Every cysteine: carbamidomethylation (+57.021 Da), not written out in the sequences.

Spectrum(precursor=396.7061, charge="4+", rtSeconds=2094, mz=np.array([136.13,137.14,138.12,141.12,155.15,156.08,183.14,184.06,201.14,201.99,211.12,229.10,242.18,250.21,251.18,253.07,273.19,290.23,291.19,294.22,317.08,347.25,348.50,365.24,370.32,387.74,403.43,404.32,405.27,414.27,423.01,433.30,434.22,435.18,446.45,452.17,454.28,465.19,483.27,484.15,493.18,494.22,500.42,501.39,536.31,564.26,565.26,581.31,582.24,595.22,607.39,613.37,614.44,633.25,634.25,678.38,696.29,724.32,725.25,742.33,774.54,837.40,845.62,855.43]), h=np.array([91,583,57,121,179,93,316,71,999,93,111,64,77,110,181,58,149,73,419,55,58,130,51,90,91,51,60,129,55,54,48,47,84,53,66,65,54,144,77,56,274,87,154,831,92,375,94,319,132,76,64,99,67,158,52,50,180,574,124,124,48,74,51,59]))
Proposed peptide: DLEEDHACIPIK[Label:13C(6)15N(2)]K[Label:13C(6)15N(2)] (prob. 99%)
PTMs: a heavy SILAC label on K12 and a heavy SILAC label on K13
Formula: C55[13C]12H110N14[15N]4O23S
Theoretical neutral mass: 1582.7996 Da
Error: -2.7 ppm
Explained intensity: 41%
Bond coverage: 7 of 12
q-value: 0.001
From protein: Elongation factor 2 (EEF2, P13639)
Residues: 560-572
Taxon: Homo sapiens
Neutral mass: 1582.795 Da
Order not shown by the fragments: D1-L2, E3-H6, C8-I9
Annotation: y1-H2O+ = 137.14 | y1+ = 155.15 | a2+ = 201.14 | b2-H2O+ = 211.12 | b2+ = 229.10 | y4++ = 251.18 | y2-H2O+ = 273.19 | y2+ = 291.19 | b6++ = 370.32 | y6++ = 387.74 | y3+ = 404.32 | y4+ = 501.39 | y11++ = 678.38 | y6+ = 774.54 | y7+ = 845.62

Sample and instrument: Derived from Homo sapiens. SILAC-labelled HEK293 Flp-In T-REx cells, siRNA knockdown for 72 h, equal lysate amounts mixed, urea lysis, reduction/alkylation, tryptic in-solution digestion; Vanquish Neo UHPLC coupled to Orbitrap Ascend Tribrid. Conditions of this sample: strain: HEK293 Flp-In T-REx; material: whole cell lysate; medium: SILAC DMEM high glucose with 10% dialyzed FBS; time: 72 h after siRNA transfection; silac mix: TRABD siRNA versus non-targeting siRNA. The protein sample was treated with trypsin for digestion. Setup: Orbitrap Ascend, HCD. The fragment scans are low resolution (about ±0.5 m/z).